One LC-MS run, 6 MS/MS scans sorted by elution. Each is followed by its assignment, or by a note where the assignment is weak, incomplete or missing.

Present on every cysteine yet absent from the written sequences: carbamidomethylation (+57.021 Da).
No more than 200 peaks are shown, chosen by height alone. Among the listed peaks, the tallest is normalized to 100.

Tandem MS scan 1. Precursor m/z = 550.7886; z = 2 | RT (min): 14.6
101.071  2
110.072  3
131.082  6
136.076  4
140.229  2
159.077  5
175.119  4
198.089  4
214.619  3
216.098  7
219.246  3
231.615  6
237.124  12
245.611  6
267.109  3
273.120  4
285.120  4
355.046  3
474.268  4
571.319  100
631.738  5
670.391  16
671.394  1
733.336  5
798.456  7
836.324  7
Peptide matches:
- SAGSQVPPTTR (0.99)
Bonds covered: 7 of 10
Source protein: Carbohydrate binding domain cbm49 protein (ACA1_245650, L8GK98)
Protein positions: 268-278
Observed mass: 1099.563 Da
Peptide ends: one end was not made by the enzyme
Fragment assignments: 101.071 = imm. Q, 131.082 = a2, 159.077 = b2, 175.119 = y1, 198.089 = b3-H2O, 216.098 = b3, 273.120 = int. GSQ, 285.120 = b4-H2O, 474.268 = y4, 571.319 = y5, 670.391 = y6, 671.394 = y6 13C, 798.456 = y7

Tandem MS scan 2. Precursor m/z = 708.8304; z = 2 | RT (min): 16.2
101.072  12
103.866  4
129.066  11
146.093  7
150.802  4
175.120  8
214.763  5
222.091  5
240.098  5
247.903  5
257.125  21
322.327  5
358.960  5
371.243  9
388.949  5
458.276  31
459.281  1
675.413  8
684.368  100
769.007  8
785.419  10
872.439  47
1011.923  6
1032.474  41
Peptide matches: not identified
Observed mass: 1415.646 Da

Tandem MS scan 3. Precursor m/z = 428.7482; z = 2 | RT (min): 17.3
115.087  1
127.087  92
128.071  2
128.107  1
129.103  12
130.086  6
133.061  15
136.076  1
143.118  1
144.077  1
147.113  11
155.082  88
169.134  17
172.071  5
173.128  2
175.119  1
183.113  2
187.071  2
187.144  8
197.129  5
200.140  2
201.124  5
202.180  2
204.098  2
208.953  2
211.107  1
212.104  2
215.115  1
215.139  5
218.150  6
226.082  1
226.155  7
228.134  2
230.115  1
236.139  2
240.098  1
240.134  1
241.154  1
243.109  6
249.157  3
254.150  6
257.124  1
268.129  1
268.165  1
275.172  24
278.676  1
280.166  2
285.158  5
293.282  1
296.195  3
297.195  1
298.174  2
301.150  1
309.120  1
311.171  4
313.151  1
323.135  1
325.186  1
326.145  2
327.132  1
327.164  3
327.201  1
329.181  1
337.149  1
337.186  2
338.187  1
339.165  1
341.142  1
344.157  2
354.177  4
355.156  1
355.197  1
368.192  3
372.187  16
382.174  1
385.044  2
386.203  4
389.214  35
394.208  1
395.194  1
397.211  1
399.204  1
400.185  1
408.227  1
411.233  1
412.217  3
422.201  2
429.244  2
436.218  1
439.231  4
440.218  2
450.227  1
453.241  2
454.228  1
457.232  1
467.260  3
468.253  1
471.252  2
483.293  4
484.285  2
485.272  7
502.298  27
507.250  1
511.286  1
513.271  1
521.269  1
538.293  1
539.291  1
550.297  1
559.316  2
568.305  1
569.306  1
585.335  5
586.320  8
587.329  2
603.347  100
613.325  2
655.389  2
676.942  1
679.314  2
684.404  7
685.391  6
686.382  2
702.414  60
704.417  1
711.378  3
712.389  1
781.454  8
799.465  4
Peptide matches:
- GPVTLNGAK (0.99)
Bonds covered: 8 of 8
Source protein: Uncharacterized protein (ACA1_253470, L8HAX9)
Protein positions: 22-30
Observed mass: 855.482 Da
Peptide ends: one end was not made by the enzyme
Fragment assignments: 127.087 = a2, 129.103 = y1-H2O, 130.086 = y1-NH3, 144.077 = int. NG-CO, 147.113 = y1, 155.082 = b2, 169.134 = int. PV-CO, 172.071 = int. NG, 187.144 = int. TL-CO, 197.129 = int. PV, 200.140 = y2-H2O, 201.124 = y2-NH3, 215.139 = int. TL, 218.150 = y2, 226.155 = a3, 228.134 = int. LN, 236.139 = b3-H2O, 243.109 = int. NGA, 254.150 = b3, 275.172 = y3, 280.166 = int. PVT-H2O, 285.158 = int. LNG, 298.174 = int. PVT, 311.171 = int. TLN-H2O, 327.201 = a4, 329.181 = int. TLN, 337.186 = b4-H2O, 338.187 = b4-H2O 13C, 355.197 = b4, 372.187 = y4-NH3, 386.203 = int. TLNG, 389.214 = y4, 485.272 = y5-NH3, 502.298 = y5, 585.335 = y6-H2O, 586.320 = y6-NH3, 603.347 = y6, 684.404 = y7-H2O, 685.391 = y7-NH3, 702.414 = y7, 781.454 = y8-H2O, 799.465 = y8

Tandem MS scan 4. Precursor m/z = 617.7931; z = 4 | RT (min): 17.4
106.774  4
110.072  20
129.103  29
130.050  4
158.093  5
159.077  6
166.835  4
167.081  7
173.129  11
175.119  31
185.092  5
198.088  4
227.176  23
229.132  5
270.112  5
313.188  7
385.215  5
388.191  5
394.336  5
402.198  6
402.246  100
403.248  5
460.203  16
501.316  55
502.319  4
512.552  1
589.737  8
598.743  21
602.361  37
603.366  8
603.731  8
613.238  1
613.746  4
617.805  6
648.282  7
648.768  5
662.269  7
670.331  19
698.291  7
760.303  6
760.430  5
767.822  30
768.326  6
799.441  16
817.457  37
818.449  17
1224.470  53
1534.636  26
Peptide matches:
- KDTDCN[+0.9840]GHGTHVAGTVGGTTVGVAR (0.80)
Observed mass: 2467.143 Da
Fragment assignments: 110.072 = imm. H, 158.093 = y1-NH3, 159.077 = int. GT, 175.119 = y1, 229.132 = y2-NH3, 385.215 = y4-NH3, 402.246 = y4, 403.248 = y4 13C, 460.203 = b4, 501.316 = y5, 502.319 = y5 13C, 602.361 = y6, 603.366 = y6 13C, 603.731 = b11-H2O^2, 662.269 = b12^2, 670.331 = y21^3, 760.430 = y8, 767.822 = b15-H2O^2, 768.326 = b15-H2O^2 13C, 799.441 = y9-H2O, 817.457 = y9, 1224.470 = b11, 1534.636 = b15-H2O

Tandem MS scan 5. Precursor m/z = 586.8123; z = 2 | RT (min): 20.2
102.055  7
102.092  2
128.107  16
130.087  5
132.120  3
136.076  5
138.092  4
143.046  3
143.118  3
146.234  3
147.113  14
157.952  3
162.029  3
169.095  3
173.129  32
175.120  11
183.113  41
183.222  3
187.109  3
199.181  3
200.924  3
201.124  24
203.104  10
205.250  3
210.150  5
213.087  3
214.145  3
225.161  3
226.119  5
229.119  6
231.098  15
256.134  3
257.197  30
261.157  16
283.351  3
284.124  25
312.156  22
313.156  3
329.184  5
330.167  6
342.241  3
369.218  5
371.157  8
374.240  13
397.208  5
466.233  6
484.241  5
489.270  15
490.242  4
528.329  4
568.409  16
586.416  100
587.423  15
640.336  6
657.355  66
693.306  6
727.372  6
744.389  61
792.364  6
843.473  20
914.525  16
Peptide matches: no peptide assigned
Observed mass: 1171.610 Da

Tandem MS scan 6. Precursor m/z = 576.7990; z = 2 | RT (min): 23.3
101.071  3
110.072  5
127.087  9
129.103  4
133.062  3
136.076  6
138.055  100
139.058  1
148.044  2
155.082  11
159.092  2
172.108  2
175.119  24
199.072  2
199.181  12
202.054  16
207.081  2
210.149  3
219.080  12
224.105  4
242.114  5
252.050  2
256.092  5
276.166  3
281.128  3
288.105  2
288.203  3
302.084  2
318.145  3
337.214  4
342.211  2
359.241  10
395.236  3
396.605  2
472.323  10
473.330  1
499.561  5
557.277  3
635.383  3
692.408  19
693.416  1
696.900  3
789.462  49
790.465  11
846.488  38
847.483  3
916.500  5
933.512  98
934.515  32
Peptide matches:
- AM[+15.9949]SGPGYIALR picked at isotope +1 (0.99)
Bonds covered: 9 of 10
Source protein: Prohibitin (ACA1_291550, L8HJF7)
Protein positions: 234-244
Observed mass: 1151.583 Da (M+1 peak)
Fragment assignments: 136.076 = imm. Y, 155.082 = b2-CH4SO, 175.119 = y1, 219.080 = b2, 242.114 = b3-CH4SO, 288.105 = b3-H2O, 288.203 = y2, 318.145 = int. PGY, 342.211 = y3-NH3, 359.241 = y3, 395.236 = y7^2, 472.323 = y4, 473.330 = y4 13C, 635.383 = y5, 692.408 = y6, 693.416 = y6 13C, 789.462 = y7, 790.465 = y7 13C, 846.488 = y8, 916.500 = y9-NH3, 933.512 = y9, 934.515 = y9 13C

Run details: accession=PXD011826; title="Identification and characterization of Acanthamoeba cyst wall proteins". Organism(s): Acanthamoeba castellanii str. Neff. Proteomic identification of cyst wall proteins of Acanthamoeba castellanii from purified mature cyst walls. Biological replicates were digested in solution or in gel with trypsin or chymotrypsin and analysed by LC-MS/MS to identify lectin families. Conditions of this sample: strain: Neff; material: purified mature cyst walls. The protease used was trypsin.